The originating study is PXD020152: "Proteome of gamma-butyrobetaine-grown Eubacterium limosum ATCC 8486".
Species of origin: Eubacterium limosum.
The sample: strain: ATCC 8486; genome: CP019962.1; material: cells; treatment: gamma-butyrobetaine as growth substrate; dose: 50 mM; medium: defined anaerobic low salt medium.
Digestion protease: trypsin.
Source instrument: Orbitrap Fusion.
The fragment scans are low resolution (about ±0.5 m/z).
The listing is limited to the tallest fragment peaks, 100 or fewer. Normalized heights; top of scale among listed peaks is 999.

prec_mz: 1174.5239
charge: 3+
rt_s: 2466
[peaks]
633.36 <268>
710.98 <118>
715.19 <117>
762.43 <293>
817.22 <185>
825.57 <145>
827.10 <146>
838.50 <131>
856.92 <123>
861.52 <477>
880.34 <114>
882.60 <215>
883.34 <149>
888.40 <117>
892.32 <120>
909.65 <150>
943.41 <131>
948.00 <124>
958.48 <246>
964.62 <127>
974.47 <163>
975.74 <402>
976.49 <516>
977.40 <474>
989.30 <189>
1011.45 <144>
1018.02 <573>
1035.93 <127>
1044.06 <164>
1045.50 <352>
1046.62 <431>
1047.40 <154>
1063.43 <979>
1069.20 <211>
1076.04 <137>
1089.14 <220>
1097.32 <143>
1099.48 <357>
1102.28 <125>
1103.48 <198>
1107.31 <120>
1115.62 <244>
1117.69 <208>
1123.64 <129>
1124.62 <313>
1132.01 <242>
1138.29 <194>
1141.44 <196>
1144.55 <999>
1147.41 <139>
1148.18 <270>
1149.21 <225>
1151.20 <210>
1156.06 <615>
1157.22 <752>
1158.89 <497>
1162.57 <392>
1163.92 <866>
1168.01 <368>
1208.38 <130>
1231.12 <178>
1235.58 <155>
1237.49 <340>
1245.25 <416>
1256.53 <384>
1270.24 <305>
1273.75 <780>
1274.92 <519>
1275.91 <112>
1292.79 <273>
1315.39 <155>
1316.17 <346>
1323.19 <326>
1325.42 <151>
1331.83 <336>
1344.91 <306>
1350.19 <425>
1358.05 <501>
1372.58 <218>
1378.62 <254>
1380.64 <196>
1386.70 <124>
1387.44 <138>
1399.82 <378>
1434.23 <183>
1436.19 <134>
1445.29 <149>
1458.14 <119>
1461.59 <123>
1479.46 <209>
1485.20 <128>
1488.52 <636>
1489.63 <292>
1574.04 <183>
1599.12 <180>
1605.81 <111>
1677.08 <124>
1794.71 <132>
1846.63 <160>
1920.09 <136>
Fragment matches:
y5	633.36
y6	762.43
y7	861.52
y8	974.47
y9	1045.50
y15++	838.50
y16++	888.40
y18++	989.30
y20++	1099.48
y23++	1273.75
y24++	1323.19
b9	976.49
b10	1063.43
b11	1162.57
b12	1325.42
b13	1488.52
b17	1846.63
b26++	1380.64
b27++	1445.29
b9-H2O	958.48
b13 isotope	1489.63
Peptide call: M(ox)VDADSELVSVYYGSDVAEDDAEALVEDLEEK
Confidence: good, 90%
Mods: oxidation on M1 | Chemical formula: C149H229N33O63S | Share of listed intensity explained: 27% | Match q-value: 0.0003 | Order taken from the database: M1-L8, S15-D16, A18-E23, D28-K32